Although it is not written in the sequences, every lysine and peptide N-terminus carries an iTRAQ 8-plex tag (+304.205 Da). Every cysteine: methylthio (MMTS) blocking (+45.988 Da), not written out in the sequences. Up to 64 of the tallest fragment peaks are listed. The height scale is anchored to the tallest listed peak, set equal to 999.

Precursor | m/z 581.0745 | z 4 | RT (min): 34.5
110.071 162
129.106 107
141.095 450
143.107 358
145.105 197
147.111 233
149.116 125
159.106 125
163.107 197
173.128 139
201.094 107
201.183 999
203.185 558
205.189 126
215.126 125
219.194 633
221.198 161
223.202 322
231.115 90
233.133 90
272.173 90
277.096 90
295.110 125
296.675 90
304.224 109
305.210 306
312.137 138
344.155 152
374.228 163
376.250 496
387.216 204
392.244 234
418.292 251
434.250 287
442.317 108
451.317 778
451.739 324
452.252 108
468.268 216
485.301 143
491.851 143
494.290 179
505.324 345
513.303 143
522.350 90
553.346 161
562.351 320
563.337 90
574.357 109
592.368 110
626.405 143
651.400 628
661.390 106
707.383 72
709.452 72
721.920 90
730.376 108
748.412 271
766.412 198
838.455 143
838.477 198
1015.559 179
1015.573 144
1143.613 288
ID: AHLM(ox)EIQVNGGTVAEK
Posterior probability: 99%
Chemical formula: C86[13C]14H169N27[15N]2O31S
Monoisotopic mass: 2320.2670 Da
Matched intensity: 32%
Bond coverage: 10 of 15
Protein: Large ribosomal subunit protein uL3 (RPL3, P39023)
Species: Homo sapiens
Neutral mass: 2320.269 Da
Residues the ladder does not order: V8-G10, G11-V13, A14-E15
Peak labels:
110.071 162 immonium H
129.106 107 ?
141.095 450 ?
143.107 358 ?
145.105 197 ?
147.111 233 ?
149.116 125 ?
159.106 125 ?
163.107 197 ?
173.128 139 ?
201.094 107 ?
201.183 999 ?
203.185 558 ?
205.189 126 ?
215.126 125 ?
219.194 633 ?
221.198 161 ?
223.202 322 ?
231.115 90 ?
233.133 90 ?
272.173 90 ?
277.096 90 ?
295.110 125 ?
296.675 90 ?
304.224 109 ?
305.210 306 tag ion
312.137 138 ?
344.155 152 ?
374.228 163 ?
376.250 496 b1
387.216 204 b4^2
392.244 234 ?
418.292 251 ?
434.250 287 ?
442.317 108 ?
451.317 778 y1
451.739 324 b5^2
452.252 108 ?
468.268 216 ?
485.301 143 ?
491.851 143 ?
494.290 179 ?
505.324 345 ?
513.303 143 b2
522.350 90 ?
553.346 161 ?
562.351 320 y2-18
563.337 90 y2-17
574.357 109 ?
592.368 110 ?
626.405 143 b3
651.400 628 y3
661.390 106 ?
707.383 72 b10^2
709.452 72 ?
721.920 90 ?
730.376 108 ?
748.412 271 ?
766.412 198 y12-17^2
838.455 143 ?
838.477 198 b5-64
1015.559 179 b6
1015.573 144 ?
1143.613 288 b7

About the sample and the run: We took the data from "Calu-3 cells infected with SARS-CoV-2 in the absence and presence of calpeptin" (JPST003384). The sample is from Homo sapiens. Conditions of this sample: strain: Calu-3; material: cells. Enzyme used for proteolysis: trypsin. Which instrument? TripleTOF 5600.